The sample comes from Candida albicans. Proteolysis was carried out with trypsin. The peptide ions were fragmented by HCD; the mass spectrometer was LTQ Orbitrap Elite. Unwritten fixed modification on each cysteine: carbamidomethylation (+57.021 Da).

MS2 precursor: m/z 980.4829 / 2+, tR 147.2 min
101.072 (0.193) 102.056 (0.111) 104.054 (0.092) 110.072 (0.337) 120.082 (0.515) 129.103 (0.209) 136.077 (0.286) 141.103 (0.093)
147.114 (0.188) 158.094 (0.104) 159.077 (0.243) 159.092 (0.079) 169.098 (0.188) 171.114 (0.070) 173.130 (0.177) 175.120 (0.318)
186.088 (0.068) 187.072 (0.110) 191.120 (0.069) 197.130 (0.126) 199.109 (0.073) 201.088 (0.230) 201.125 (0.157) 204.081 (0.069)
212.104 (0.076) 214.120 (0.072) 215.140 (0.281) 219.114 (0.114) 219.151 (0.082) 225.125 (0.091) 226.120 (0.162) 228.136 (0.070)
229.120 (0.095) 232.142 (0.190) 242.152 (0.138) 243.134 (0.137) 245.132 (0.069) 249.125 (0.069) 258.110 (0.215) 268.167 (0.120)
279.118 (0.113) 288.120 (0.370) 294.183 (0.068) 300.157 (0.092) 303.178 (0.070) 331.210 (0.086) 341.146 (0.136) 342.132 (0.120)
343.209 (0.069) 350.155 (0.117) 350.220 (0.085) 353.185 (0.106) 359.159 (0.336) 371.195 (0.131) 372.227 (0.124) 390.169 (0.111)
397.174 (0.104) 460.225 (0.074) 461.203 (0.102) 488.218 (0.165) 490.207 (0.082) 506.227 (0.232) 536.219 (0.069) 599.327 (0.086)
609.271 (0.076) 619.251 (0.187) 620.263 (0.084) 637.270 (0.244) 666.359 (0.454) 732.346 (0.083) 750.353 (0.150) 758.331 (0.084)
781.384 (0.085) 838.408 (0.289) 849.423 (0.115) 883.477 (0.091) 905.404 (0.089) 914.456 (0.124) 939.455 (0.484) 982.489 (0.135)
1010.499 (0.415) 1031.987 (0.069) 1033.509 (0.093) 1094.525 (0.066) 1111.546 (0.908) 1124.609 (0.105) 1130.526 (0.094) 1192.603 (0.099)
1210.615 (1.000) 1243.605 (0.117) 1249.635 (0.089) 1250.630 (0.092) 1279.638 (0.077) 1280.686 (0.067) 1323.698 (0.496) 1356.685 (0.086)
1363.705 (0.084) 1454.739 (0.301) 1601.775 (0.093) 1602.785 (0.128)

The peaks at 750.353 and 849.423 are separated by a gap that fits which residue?
Delta = 99.070; match: valine (V) (residue mass 99.068).

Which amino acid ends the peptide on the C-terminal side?
Arginine, i.e. R.

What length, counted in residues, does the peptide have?
The peptide is 19 residues long.

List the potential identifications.
TGEAFMIVTATGDSTFVGR, very strong

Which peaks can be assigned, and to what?
102.056 immonium E; 104.054 immonium M; 120.082 immonium F; 158.094 y1-NH3+; 159.077 b2+; 173.130 internal-VT-CO; 175.120 y1+; 187.072 internal-GE; 191.120 internal-AF-CO; 201.088 internal-EA; 201.125 internal-VT; 219.114 internal-AF; 232.142 y2+; 245.132 internal-MI; 249.125 internal-TF; 258.110 internal-GEA; 279.118 internal-FM; 288.120 b3+; 331.210 y3+; 341.146 b4-H2O+; 350.155 internal-AFM; 359.159 b4+; 488.218 b5-H2O+; 506.227 b5+; 609.271 a6+; 637.270 b6+; 666.359 y6+; 732.346 b7-H2O+; 750.353 b7+; 781.384 y7+; 838.408 y8+; 849.423 b8+; 939.455 y9+; 1010.499 y10+; 1094.525 y11-NH3+; 1111.546 y11+; 1192.603 y12-H2O+; 1210.615 y12+; 1323.698 y13+; 1454.739 y14+

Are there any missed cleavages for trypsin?
None were missed.

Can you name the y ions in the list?
y1, y2, y3, y6, y7, y8, y9, y10, y11, y12, y13 and y14.

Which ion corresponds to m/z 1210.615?
The identity of the m/z 1210.615 peak is y12+: the last 12 residues (VTATGDSTFVGR), charge 1+.

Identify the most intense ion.
m/z 1210.615 represents y12+, namely the last 12 residues (VTATGDSTFVGR), charge 1+.